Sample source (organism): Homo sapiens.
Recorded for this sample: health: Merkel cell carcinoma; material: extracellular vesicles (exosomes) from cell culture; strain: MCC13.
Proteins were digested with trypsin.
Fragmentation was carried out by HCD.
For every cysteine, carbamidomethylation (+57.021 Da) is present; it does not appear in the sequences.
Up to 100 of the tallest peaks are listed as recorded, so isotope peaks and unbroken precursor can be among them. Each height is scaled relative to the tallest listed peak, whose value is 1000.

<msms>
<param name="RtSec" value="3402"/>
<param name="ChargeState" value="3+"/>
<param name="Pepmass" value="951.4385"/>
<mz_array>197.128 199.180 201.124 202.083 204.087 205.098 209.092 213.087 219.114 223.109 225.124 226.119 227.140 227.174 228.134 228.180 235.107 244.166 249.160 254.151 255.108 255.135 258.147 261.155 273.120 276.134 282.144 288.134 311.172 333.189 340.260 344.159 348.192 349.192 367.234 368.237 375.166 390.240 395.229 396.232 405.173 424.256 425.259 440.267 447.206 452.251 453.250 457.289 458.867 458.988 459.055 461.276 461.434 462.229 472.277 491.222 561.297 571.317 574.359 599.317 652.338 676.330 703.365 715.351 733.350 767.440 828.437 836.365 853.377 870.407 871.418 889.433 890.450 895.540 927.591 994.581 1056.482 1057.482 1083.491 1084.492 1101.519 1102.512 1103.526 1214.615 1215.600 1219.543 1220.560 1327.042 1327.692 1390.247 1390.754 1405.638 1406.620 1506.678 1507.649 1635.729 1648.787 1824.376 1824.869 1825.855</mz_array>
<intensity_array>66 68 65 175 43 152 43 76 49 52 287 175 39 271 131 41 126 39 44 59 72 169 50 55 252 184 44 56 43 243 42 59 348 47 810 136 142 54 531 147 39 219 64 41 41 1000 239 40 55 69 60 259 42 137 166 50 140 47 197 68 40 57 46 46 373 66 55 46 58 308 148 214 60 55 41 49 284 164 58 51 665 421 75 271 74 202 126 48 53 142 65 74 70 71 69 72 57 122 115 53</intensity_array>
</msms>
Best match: [Gln->pyro-Glu]-QLGLGFASNAFQETWYWHGDVNSNK
Confidence in the match: 99%
Modifications: cyclisation to pyroglutamate on the N-terminus
Chemical formula: C131H178N34O39
Calculated mass: 2851.2990 Da
Matched intensity: 53%
Backbone bonds with an ion: 17 of 24
Protein match: Lysyl oxidase homolog 2 (LOXL2, Q9Y4K0)
Location: 479-503
Precursor neutral mass: 2851.294 Da
Fragment matches: 197.128 a2, 223.109 y4-NH3 2+, 225.124 b2, 228.134 GLG internal, 254.151 a3, 255.108 ASN-H2O internal, 261.155 y2, 273.120 ASN internal, 276.134 GFA internal, 282.144 b3, 344.159 ASNA internal, 348.192 y3, 349.192 y3 M+1, 367.234 a4, 368.237 a4 M+1, 395.229 b4, 396.232 b4 M+1, 424.256 a5, 425.259 a5 M+1, 452.251 b5, 453.250 b5 M+1, 462.229 y4, 561.297 y5, 599.317 b6, 652.338 b7-H2O, 676.330 y6, 715.351 y7-H2O, 733.350 y7, 853.377 y8-NH3, 870.407 y8, 871.418 y8 M+1, 1056.482 y9, 1057.482 y9 M+1, 1083.491 y18-NH3 2+, 1219.543 y10, 1405.638 y11, 1506.678 y12, 1635.729 y13